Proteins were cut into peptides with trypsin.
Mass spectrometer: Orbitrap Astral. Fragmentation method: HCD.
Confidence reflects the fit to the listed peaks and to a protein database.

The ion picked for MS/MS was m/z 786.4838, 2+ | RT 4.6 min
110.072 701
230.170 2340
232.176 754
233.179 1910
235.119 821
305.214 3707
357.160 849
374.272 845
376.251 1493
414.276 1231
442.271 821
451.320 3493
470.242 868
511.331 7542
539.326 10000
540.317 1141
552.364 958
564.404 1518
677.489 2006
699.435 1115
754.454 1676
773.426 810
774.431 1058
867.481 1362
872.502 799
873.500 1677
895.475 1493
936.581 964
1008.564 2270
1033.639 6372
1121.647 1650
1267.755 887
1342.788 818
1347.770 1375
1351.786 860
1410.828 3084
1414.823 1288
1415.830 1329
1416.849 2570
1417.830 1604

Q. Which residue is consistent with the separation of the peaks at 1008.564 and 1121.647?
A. The observed gap, 113.083, agrees with the residue mass of leucine or isoleucine (L/I), 113.084.

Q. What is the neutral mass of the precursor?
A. Applying (m/z − 1.00728) × 2 yields 1570.953 Da.

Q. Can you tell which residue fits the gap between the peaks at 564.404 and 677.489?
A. Gap: 113.085 | Match: leucine or isoleucine (L/I) | Residue mass: 113.084

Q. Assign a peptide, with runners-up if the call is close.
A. (+304.21)-PHPC(+57.02)VLLK(+304.21) (98%)

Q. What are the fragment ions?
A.
ion	m/z
b2	539.326
a2	511.331
y6	1033.639
whole tag	305.214
y1	451.320
b6	1008.564
y3	677.489
b7	1121.647
y2	564.404
b5	895.475
a5	867.481
y5	936.581
internal PC(+57.02)VL	470.242
internal PC(+57.02)V	357.160
a1	374.272
internal HP	235.119
imm H	110.072

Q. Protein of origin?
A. Copine-6 (CPNE6, O95741), residues 40 to 47.

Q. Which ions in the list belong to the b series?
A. b2, b5, b6 and b7.

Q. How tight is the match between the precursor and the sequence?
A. The calculated m/z is 786.4830, so the error is +1.0 ppm.

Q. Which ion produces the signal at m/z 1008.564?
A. Peak m/z 1008.564 -> b6: the first 6 residues (PHPCVL), charge 1+.